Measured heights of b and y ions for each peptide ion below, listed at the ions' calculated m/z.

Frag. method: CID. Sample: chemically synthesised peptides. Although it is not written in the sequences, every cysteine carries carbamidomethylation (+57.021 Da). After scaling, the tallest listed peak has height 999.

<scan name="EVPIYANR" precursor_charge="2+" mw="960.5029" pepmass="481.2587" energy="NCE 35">
<Mz>367.203 733.399 523.262 360.199 229.118 289.162 636.346</Mz>
<I>999 310 140 100 80 40 10</I>
<assignment>"y6++" "y6+" "y4+" "y3+" "b2+" "y2+" "y5+"</assignment>
</scan>

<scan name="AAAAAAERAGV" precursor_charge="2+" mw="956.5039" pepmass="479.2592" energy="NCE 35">
<Mz>602.326 673.363 356.193 531.289 420.720 783.411 285.156 408.222 427.230 712.374 744.400 402.246 840.432 214.119 556.273 815.437 175.108 246.145 392.209 443.741 143.081 372.704 337.185</Mz>
<I>999 799 579 539 430 420 380 370 370 260 250 240 230 200 180 140 130 90 60 50 40 40 30</I>
<assignment>"y6+" "y7+" "b5+" "y5+" "b10++" "b9+" "b4+" "y9++" "b6+" "b8+" "y8+" "y4+" "b10+" "b3+" "b7+" "y9+" "y2+" "y3+" "b9++" "y10++" "b2+" "y8++" "y7++"</assignment>
</scan>

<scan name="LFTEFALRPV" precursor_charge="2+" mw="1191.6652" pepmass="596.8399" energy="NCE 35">
<Mz>978.541 215.139 489.774 371.240 932.520 484.324 555.361 702.430 822.440 538.300 709.356 831.472 261.160 466.764 491.250 638.318 362.207</Mz>
<I>999 350 210 140 110 100 80 80 80 50 50 40 30 30 30 30 20</I>
<assignment>"b8+" "y2+" "b8++" "y3+" "y8+" "y4+" "y5+" "y6+" "b7+" "b9++" "b6+" "y7+" "b2+" "y8++" "b4+" "b5+" "b3+"</assignment>
</scan>